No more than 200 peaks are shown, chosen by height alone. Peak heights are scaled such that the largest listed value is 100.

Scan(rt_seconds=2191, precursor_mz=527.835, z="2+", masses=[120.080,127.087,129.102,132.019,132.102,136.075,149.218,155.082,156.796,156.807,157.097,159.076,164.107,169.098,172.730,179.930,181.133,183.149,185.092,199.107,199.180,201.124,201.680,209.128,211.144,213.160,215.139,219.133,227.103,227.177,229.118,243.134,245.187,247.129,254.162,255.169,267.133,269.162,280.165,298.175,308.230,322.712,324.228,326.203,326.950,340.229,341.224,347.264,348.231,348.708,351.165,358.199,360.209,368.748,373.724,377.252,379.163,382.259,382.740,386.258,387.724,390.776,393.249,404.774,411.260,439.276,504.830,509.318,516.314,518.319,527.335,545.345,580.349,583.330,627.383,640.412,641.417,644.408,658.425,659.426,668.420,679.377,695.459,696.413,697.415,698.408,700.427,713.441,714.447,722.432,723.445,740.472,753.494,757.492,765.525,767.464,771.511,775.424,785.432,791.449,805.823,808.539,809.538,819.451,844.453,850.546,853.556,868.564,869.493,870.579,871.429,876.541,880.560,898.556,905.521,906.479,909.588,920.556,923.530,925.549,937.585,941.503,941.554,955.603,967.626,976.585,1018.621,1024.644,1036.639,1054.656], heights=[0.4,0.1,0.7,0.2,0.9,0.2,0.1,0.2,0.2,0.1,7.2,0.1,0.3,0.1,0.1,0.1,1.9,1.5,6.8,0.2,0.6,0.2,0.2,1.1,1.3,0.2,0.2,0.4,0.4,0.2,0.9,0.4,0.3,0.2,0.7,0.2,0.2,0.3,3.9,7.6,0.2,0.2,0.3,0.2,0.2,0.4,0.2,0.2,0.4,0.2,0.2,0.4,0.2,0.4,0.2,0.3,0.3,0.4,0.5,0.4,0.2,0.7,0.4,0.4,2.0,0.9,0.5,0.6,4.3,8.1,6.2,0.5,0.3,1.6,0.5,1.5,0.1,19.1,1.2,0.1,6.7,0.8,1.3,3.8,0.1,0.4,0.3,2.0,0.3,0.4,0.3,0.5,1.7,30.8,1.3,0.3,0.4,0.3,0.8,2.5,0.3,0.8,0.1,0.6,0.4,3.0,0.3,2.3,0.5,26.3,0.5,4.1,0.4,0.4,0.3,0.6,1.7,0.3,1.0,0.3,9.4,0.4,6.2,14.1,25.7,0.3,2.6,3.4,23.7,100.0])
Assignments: 247.129 y2 +EV; 360.209 y3 +L; 516.314 y4 +R; 644.408 y5 +K; 757.492 y6 +L; 870.579 y7 +L; 967.626 y8 +P; 185.092 b2 +SP; 298.175 b3 +L; 411.260 b4 +L; 695.459 b6 +KR; 348.231 b6^2; 808.539 b7 +L; 404.774 b7^2; 937.585 b8 +E; 229.118 y2-H2O; 627.383 y5-NH3; 740.472 y6-NH3; 853.556 y7-NH3; 280.165 b3-H2O; 393.249 b4-H2O; 920.556 b8-NH3; 157.097 a2; 909.588 a8; 1054.656 p; 183.149 int(PL-CO); 199.180 int(LL-CO); 211.144 int(PL); 215.139 int(LE-CO); 227.177 int(LL); 243.134 int(LE); 324.228 int(PLL); 809.538 b7 13C
Shortlist:
1) SPLLKRLEV	firm
Calculated mass: 1053.6546 Da
Intensity explained: 67%
Cleavages seen: 8 of 8
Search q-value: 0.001
From protein: RUN domain-containing protein 1 (RUNDC1, Q96C34)
Protein positions: 379-387
Taxon: Homo sapiens

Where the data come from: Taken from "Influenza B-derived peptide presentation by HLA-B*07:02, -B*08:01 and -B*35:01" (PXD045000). Sample origin: Homo sapiens. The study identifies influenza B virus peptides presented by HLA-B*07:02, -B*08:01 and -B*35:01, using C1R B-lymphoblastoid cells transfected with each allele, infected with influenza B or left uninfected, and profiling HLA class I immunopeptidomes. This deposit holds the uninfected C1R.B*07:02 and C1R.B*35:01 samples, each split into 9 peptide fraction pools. These peptides were analyzed without prior protease digestion. Source instrument: Q Exactive.